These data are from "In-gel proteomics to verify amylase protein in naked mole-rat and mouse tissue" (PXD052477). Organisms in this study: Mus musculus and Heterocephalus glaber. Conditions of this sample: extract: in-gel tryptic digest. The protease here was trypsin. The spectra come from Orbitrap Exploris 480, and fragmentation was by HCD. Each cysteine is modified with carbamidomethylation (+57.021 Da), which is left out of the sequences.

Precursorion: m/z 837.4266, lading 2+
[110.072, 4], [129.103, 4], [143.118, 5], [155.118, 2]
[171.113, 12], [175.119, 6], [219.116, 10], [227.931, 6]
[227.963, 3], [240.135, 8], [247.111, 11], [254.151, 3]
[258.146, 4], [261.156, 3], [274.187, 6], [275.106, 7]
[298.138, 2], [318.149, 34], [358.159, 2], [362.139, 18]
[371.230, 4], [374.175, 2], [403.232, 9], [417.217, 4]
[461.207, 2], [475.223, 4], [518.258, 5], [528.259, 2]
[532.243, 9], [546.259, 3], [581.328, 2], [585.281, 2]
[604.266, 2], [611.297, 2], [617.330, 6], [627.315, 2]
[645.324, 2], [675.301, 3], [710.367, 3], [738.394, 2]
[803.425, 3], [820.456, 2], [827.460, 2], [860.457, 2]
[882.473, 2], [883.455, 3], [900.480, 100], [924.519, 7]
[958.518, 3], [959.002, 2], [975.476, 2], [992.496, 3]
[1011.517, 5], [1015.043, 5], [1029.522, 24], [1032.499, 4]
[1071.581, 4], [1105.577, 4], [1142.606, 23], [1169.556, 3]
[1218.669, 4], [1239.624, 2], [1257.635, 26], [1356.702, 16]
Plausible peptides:
1. AVM[+15.9949]VDLEPSVVDEVR, almost certain, 99%
Modified residues: oxidation on M3
Molecular formula: C71H120N18O26S
Calculated mass: 1672.8342 Da
Mass error: +2.7 ppm
Intensity explained: 76%
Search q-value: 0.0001
Observed mass: 1672.839 Da
Order taken from the database: A1-V2, S9-V10
Fragment assignments: 143.118 is a_2 | 171.113 is b_2 | 175.119 is y_1 | 219.116 is int(VM[+15.9949]-28) | 247.111 is int(VM[+15.9949]) | 254.151 is b_3-64 | 274.187 is y_2 | 318.149 is b_3 | 358.159 is int(DLE) | 362.139 is int(M[+15.9949]VD) | 403.232 is y_3 | 417.217 is b_4 | 461.207 is int(VM[+15.9949]VD) | 475.223 is int(M[+15.9949]VDL) | 518.258 is y_4 | 532.243 is b_5 | 581.328 is b_6-64 | 617.330 is y_5 | 627.315 is b_6-18 | 645.324 is b_6 | 803.425 is y_7 | 882.473 is y_8-18 | 883.455 is y_8-17 | 900.480 is y_8 | 1011.517 is y_9-18 | 1029.522 is y_9 | 1142.606 is y_10 | 1239.624 is y_11-18 | 1257.635 is y_11 | 1356.702 is y_12
Apparently also in the isolation window: GTVIIIANHGDRIDIPPGAVLENK (3+, m/z 838.14): 258.146 is b_3 | 261.156 is y_2 | 371.230 is b_4 | 827.460 is y_8 | 924.519 is y_9